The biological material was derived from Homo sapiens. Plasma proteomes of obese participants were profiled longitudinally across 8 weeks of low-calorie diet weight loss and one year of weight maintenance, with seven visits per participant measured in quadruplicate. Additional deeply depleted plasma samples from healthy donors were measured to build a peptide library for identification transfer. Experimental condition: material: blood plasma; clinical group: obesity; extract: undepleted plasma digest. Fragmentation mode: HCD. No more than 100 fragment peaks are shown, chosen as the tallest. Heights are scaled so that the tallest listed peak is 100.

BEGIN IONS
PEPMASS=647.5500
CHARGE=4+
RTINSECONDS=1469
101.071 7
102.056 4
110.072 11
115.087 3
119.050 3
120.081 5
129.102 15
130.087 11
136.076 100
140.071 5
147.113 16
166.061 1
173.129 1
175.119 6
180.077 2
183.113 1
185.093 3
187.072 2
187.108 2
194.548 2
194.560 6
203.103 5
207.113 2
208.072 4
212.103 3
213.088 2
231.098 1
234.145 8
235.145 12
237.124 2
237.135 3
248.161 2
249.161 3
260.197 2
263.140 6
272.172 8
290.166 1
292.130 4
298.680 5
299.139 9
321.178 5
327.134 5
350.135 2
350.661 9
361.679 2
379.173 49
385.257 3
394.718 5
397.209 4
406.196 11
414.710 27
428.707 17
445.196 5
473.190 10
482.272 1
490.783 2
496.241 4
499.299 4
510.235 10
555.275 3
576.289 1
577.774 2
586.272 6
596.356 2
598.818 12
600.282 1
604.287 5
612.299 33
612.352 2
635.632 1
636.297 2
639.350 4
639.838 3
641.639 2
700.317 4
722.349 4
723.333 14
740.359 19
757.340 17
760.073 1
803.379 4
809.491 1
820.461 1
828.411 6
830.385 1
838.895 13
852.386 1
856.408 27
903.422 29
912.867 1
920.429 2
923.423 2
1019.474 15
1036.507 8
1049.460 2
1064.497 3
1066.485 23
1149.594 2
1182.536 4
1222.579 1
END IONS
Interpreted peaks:
mz,ion
147.113,y(1)
234.145,y(2)
397.209,y(3)
555.275,y(5)
612.299,y(6)
740.359,y(7)
903.422,y(8)
1066.485,y(9)
1222.579,y(11)
129.102,y(1)-H2O
130.087,y(1)-NH3
722.349,y(7)-H2O
723.333,y(7)-NH3
361.679,y(7)-H2O++
1049.460,y(9)-NH3
101.071,Q immonium
110.072,H immonium
136.076,Y immonium
Best candidate: WM[Oxidation]NKC[Carbamidomethyl]HAGHLNGVYYQGGTYSK - 90%
Modified residues: oxidation on M2 and carbamidomethylation on C5
Theoretical neutral mass: 2586.1532 Da
Mass error: +6.8 ppm
Bond coverage: 9 of 21
Stretches of unproven order: W1-N11, G12-V13, G18-T19